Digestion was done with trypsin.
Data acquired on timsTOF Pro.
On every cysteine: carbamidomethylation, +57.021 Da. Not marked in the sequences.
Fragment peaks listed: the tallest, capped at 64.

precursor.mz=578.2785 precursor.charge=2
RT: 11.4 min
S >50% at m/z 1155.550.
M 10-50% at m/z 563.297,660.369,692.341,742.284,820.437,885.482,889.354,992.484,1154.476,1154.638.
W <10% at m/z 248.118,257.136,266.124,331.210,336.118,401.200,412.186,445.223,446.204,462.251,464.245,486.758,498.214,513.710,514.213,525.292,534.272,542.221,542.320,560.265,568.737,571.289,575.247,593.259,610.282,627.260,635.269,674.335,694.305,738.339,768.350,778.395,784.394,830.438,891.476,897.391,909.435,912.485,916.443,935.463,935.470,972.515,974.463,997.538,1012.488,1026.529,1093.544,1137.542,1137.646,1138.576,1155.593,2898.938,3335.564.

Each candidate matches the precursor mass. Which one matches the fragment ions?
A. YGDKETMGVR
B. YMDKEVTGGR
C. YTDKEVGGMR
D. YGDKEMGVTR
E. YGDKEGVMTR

Final answer: A, YGDKETMGVR.

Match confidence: very strong, 99%
Marked peaks: 331.210 (y3 +GVR), 462.251 (y4 +M), 563.297 (y5 +T), 692.341 (y6 +E), 820.437 (y7 +K), 935.463 (y8 +D), 992.484 (y9 +G), 336.118 (b3 +YGD), 593.259 (b5 +KE), 694.305 (b6 +T), 445.223 (y4-NH3), 674.335 (y6-H2O), 446.204 (b4-H2O), 575.247 (b5-H2O), 1155.550 (prec)